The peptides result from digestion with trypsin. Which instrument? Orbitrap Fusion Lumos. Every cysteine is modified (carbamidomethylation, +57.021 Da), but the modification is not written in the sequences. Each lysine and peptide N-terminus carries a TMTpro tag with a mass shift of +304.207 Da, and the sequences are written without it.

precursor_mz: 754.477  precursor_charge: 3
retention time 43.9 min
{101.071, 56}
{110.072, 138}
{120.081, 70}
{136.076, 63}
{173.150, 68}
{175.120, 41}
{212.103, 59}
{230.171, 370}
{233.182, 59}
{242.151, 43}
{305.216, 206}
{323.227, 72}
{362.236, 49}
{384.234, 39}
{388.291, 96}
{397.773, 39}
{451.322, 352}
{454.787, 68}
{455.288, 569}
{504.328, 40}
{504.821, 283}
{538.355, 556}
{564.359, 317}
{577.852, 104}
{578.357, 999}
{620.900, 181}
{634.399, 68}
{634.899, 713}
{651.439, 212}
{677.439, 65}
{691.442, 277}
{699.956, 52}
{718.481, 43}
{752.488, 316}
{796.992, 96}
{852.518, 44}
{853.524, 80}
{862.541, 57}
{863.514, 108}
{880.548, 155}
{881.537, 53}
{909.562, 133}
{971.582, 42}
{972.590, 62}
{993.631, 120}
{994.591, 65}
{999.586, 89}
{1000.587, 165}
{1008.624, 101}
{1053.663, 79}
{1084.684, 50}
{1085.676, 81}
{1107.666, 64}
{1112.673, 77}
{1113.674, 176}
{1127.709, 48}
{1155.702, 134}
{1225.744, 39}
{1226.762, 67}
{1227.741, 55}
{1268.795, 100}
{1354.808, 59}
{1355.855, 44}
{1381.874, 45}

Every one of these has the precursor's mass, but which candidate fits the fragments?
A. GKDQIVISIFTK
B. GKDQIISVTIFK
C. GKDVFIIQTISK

Option C: GKDVFIIQTISK.

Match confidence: 99%
What each peak is: 101.071 [Imm-Q] | 120.081 [Imm-F] | 242.151 [internal-IQ] | 305.216 [cleaved tag] | 362.236 [b1] | 397.773 [b2²⁺] | 451.322 [y1] | 455.288 [b3²⁺] | 504.821 [b4²⁺] | 538.355 [y2] | 578.357 [b5²⁺] | 634.899 [b6²⁺] | 651.439 [y3] | 691.442 [b7²⁺] | 752.488 [y4] | 796.992 [b9-H2O²⁺] | 853.524 [b10-H2O²⁺] | 862.541 [b10²⁺] | 863.514 [y5-NH3] | 880.548 [y5] | 909.562 [b3] | 993.631 [y6] | 1127.709 [a5] | 1155.702 [b5] | 1268.795 [b6] | 1381.874 [b7]